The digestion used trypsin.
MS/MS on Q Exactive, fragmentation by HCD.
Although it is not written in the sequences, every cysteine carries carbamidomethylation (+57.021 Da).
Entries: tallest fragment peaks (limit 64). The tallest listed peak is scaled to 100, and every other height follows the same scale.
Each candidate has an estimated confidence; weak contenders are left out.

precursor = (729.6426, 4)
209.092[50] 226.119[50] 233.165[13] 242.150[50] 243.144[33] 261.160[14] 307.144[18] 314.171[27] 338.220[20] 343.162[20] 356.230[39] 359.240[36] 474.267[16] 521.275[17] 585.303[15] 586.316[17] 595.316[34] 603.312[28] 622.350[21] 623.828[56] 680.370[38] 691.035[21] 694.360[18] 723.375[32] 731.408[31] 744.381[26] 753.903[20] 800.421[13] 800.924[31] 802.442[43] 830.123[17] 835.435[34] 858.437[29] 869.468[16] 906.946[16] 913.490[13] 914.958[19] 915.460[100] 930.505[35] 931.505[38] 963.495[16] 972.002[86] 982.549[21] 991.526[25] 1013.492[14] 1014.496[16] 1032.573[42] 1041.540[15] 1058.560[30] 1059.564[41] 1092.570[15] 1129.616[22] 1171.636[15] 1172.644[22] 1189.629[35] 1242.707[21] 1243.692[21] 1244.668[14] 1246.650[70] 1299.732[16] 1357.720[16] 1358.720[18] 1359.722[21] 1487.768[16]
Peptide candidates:
* AGLADPNRPIGSFLFLGPTGVGKTELCK [good, 90%]
Modifications: only the fixed ones; Chemical formula: C131H211N35O38S; Theoretical neutral mass: 2914.5375 Da; Precursor error: +1.3 ppm; Explained intensity: 26%; Cleavages seen: 10 of 27; Order taken from the database: A1-L3, A4-D5, P6-L14, G20-V21, G22-L26, C27-K28
Ion assignments: 242.150 b3, 307.144 y2, 586.316 y11-H2O^2+, 595.316 y11^2+, 623.828 y12^2+, 680.370 y13^2+, 753.903 y14^2+, 830.123 y23^3+, 835.435 y7, 991.526 y9, 1092.570 y10, 1189.629 y11, 1244.668 y23^2+, 1246.650 y12, 1359.722 y13
Likely also present: NKLNDLEDALQQAKEDLAR/3 at m/z 728.71, with 243.144 b2, 356.230 b3, 359.240 y3, 474.267 y4, 585.303 b5, 603.312 y5, 731.408 y6, 802.442 y7, 930.505 y8, 1013.492 b9, 1058.560 y9